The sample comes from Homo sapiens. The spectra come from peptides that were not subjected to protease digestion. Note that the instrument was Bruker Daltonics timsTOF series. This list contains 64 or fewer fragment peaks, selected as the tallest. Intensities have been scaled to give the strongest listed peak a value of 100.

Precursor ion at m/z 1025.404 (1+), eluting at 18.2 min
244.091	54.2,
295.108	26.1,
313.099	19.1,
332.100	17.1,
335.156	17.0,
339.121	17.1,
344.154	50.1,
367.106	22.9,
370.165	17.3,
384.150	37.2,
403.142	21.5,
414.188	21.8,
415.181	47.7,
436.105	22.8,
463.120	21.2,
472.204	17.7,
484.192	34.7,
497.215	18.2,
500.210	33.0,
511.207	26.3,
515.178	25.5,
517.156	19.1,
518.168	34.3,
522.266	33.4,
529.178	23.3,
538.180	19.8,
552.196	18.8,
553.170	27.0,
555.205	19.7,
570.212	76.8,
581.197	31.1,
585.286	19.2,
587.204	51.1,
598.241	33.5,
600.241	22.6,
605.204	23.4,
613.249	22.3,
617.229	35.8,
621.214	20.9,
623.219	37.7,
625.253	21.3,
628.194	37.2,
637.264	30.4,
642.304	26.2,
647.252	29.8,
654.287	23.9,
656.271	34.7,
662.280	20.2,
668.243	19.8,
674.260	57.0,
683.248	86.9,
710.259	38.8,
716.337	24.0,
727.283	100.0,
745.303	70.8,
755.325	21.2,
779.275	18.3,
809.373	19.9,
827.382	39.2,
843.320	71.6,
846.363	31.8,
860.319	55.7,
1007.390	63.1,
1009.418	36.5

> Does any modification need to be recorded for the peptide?
No modification to report.

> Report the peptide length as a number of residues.
9 residues in total.

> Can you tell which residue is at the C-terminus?
F (phenylalanine).

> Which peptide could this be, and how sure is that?
NEVEDSADF (very strong, 99%)

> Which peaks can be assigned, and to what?
683.248 -> y6, 244.091 -> b2, 472.204 -> b4, 674.260 -> b6, 745.303 -> b7, 860.319 -> b8, 570.212 -> b5-NH3, 727.283 -> b7-H2O, 1007.390 -> precursor-H2O, 403.142 -> int(EDSA)